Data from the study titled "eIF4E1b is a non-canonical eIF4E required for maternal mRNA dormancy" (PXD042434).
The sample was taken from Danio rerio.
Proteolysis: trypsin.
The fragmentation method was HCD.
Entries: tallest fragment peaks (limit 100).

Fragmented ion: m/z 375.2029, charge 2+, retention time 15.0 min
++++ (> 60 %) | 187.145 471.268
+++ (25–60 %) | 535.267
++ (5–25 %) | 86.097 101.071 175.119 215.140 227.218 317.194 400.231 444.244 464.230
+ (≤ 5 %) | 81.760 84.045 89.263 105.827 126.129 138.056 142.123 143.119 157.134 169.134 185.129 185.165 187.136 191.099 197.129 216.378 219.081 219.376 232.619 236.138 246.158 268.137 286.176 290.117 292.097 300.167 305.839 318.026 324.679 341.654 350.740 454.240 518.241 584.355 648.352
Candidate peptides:
1. TLAM[+15.9949]AAR, probability 0.99
Modifications: oxidation on M4
Chemical formula: C30H56N10O10S
Cleavages seen: 6 of 6
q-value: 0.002
Protein match: Myosin-9 isoform X1 (myh9b, A0AC58J082)
Protein positions: 1609-1615
Assigned peaks: 86.10 = L/I immonium, 157.13 = LA-CO internal, 175.12 = y1, 185.13 = LA internal, 187.15 = a2, 197.13 = b2-H2O, 215.14 = b2, 219.08 = AM[+15.9949] internal, 232.62 = y4++, 236.14 = y5-CH4SO++, 246.16 = y2, 268.14 = y5++, 286.18 = b3, 290.12 = AM[+15.9949]A internal, 300.17 = y3-NH3, 317.19 = y3, 324.68 = y6++, 400.23 = y4-CH4SO, 464.23 = y4, 471.27 = y5-CH4SO, 518.24 = y5-NH3, 535.27 = y5, 584.36 = y6-CH4SO, 648.35 = y6